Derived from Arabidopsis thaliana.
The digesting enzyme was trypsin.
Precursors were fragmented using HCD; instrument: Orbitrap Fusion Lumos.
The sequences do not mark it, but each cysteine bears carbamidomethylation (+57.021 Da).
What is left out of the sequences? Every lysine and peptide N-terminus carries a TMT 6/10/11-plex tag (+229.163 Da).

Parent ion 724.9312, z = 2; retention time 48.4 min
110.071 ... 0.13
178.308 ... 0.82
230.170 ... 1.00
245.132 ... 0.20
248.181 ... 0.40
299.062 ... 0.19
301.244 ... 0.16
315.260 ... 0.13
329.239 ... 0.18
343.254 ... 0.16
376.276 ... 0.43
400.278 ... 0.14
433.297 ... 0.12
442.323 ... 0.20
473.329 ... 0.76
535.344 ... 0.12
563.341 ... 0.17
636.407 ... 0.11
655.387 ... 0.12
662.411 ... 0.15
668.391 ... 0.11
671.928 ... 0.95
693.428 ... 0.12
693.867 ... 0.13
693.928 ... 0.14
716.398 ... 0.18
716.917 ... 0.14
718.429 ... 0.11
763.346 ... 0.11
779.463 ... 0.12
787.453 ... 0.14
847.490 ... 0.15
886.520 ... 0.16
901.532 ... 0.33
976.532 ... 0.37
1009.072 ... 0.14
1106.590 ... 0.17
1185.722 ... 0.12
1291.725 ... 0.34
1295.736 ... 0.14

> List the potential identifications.
#1 IGYVGQEPK: confident

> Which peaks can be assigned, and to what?
m/z 376.276: y1+
m/z 473.329: y2+
m/z 787.453: y5+
m/z 886.520: y6+
m/z 343.254: b1+
m/z 400.278: b2+
m/z 563.341: b3+
m/z 662.411: b4+
m/z 847.490: b6+
m/z 976.532: b7+
m/z 315.260: a1+
m/z 535.344: a3+
m/z 230.170: whole tag

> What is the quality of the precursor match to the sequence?
theoretical_mz=724.9293; error=+2.6 ppm.

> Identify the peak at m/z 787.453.
It is y5+ at m/z 787.453: the last 5 residues (GQEPK), charge 1+.

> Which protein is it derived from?
ABC transporter B family member 26, chloroplastic (ABCB26, Q8RY46), residues 533 to 541; the same sequence is also encoded elsewhere (other genes: 1).